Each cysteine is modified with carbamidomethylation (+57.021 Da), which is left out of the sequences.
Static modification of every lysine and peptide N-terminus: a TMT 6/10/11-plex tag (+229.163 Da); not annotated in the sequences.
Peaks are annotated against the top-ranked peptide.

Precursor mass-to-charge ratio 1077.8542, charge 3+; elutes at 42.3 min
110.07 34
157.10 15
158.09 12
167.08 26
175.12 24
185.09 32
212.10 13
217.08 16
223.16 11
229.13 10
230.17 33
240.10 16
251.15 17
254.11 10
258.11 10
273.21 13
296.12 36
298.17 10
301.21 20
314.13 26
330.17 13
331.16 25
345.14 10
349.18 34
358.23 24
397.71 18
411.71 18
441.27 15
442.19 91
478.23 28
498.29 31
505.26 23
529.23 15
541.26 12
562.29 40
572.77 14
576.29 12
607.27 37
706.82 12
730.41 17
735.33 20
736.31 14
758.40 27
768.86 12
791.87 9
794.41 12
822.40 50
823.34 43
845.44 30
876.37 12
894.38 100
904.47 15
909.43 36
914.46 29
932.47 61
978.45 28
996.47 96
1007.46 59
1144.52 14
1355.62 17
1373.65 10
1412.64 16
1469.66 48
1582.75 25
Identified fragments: 894.38: y8, 996.47: b8, 442.19: PSEQ internal, 932.47: b8-CH4SO, 1007.46: y9, 822.40: b6, 1469.66: y14, 823.34: y7, 562.29: b4, 607.27: y5, 909.43: b7, 296.12: PSE-H2O internal, 349.18: y3, 110.07: immonium H, 230.17: cleaved tag, 185.09: SP internal, 498.29: b4-CH4SO, 845.44: b7-CH4SO, 978.45: b8-H2O, 478.23: y4, 758.40: b6-CH4SO, 314.13: PSE internal, 167.08: SP-H2O internal, 1582.75: y15, 358.23: b2, 175.12: y1, 505.26: b3, 301.21: b1, 735.33: y14(2+), 1355.62: y12, 251.15: HL internal, 240.10: EQ-H2O internal, 217.08: SE internal, 1412.64: y13, 157.10: SP-CO internal, 441.27: b3-CH4SO, 572.77: y10(2+), 736.31: y6, 1144.52: y10, 273.21: a1, 212.10: PN internal, 876.37: y8-H2O, 158.09: y1-NH3, 794.41: a6, 541.26: PSEQV internal, 706.82: y13(2+), 223.16: HL-CO internal, 258.11: EQ internal, 1373.65: b12-CH4SO, 345.14: SEQ internal, 791.87: y15(2+)
ID: AGM(ox)GPYSSPSEQVLLGGPNHLASEEESSR, very high
Modifications: oxidation on M3 | Chemical formula: C133[13C]4H216N37[15N]O50S | Error: +1.7 ppm | Matched intensity: 88% | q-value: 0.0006 | Protein's organism: Mus musculus | Observed mass: 3230.541 Da

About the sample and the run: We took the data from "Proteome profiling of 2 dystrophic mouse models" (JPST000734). Sample species: Mus musculus. The protease here was trypsin. How were the spectra acquired? On Q Exactive, using HCD.